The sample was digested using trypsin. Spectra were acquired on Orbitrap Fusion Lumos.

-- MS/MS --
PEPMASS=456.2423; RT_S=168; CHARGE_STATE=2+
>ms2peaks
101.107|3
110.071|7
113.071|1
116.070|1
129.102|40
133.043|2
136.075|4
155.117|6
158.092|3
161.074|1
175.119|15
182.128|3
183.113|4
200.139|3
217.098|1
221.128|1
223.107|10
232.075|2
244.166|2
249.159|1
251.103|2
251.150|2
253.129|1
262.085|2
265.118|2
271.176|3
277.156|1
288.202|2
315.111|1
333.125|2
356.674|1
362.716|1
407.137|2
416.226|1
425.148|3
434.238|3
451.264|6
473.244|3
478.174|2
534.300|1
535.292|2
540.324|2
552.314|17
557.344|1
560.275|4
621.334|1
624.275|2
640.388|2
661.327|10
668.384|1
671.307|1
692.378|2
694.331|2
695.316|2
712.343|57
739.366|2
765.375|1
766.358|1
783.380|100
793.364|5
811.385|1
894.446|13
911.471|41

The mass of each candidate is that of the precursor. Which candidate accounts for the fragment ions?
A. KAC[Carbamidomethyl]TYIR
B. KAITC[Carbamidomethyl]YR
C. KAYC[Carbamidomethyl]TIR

KAC[Carbamidomethyl]TYIR, listed as A. The b and y ion matches total 9 for A, 5 for B and 7 for C.

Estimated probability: 99%
Annotated peaks: 175.119 (y1); 288.202 (y2); 451.264 (y3); 552.314 (y4); 712.343 (y5); 356.674 (y5(2+)); 783.380 (y6); 200.139 (b2); 624.275 (b5); 158.092 (y1-NH3); 271.176 (y2-NH3); 434.238 (y3-NH3); 534.300 (y4-H2O); 694.331 (y5-H2O); 695.316 (y5-NH3); 765.375 (y6-H2O); 766.358 (y6-NH3); 182.128 (b2-H2O); 183.113 (b2-NH3); 101.107 (a1); 911.471 (prec); 232.075 (int(AC[Carbamidomethyl])); 249.159 (int(YI-CO)); 262.085 (int(C[Carbamidomethyl]T)); 265.118 (int(TY)); 277.156 (int(YI)); 315.111 (int(AC[Carbamidomethyl]T-H2O)); 333.125 (int(AC[Carbamidomethyl]T)); 407.137 (int(C[Carbamidomethyl]TY-H2O)); 425.148 (int(C[Carbamidomethyl]TY)); 133.043 (imm(C(cam))); 136.075 (imm(Y))